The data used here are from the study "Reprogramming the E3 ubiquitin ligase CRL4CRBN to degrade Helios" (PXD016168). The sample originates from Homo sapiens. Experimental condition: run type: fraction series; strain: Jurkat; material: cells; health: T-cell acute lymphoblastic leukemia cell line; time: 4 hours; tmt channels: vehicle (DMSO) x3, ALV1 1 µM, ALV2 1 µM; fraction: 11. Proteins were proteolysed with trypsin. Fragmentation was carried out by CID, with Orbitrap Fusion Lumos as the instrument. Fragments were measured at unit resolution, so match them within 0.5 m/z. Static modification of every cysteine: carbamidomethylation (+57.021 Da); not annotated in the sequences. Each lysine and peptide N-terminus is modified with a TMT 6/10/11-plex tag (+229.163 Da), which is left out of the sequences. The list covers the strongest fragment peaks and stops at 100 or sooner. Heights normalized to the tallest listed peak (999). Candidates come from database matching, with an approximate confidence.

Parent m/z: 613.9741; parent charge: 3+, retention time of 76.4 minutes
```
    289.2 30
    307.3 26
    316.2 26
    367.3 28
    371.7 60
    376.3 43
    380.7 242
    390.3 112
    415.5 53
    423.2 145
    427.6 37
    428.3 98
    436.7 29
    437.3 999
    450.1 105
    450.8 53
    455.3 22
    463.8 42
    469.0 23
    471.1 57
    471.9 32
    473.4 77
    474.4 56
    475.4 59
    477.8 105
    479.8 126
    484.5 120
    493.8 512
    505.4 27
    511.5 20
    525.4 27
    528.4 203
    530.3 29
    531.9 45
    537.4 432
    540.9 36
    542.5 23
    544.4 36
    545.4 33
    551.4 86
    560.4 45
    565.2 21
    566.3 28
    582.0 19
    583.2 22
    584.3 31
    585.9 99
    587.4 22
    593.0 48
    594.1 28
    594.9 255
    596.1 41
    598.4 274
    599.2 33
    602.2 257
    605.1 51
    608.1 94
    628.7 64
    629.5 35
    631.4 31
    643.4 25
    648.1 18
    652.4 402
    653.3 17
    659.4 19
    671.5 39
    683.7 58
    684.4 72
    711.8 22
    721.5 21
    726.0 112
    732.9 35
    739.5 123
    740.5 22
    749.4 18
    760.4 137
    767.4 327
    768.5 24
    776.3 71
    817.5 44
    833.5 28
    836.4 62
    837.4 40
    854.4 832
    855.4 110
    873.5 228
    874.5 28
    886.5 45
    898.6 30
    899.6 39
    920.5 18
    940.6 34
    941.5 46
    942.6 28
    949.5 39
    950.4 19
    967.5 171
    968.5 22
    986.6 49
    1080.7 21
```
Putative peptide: HYTELLSDDFTNR
Chance of being right: 0.99
Mods: only the fixed ones; Molecular formula: C78[13C]4H123N20[15N]O27; Monoisotopic mass: 1838.9002 Da; Error: +0.2 ppm; Share of listed intensity explained: 61%; Bonds covered: 12 of 12; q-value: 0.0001; Observed mass: 1838.900 Da
Interpreted peaks: 289.2: y(2); 367.3: b(1); 380.7: b(4)(2+); 390.3: y(3); 437.3: b(5)(2+); 484.5: y(8)(2+); 493.8: b(6)(2+); 528.4: b(7)-18(2+); 530.3: b(2); 537.4: y(4); 585.9: b(8)-18(2+); 594.9: b(8)(2+); 608.1: prec-18(3+); 631.4: b(3); 652.4: y(5); 653.3: y(5) M+1; 726.0: b(10)(2+); 760.4: b(4); 767.4: y(6); 768.5: y(6) M+1; 833.5: b(12)(2+); 854.4: y(7); 855.4: y(7) M+1; 873.5: b(5); 874.5: b(5) M+1; 967.5: y(8); 968.5: y(8) M+1; 986.6: b(6); 1080.7: y(9)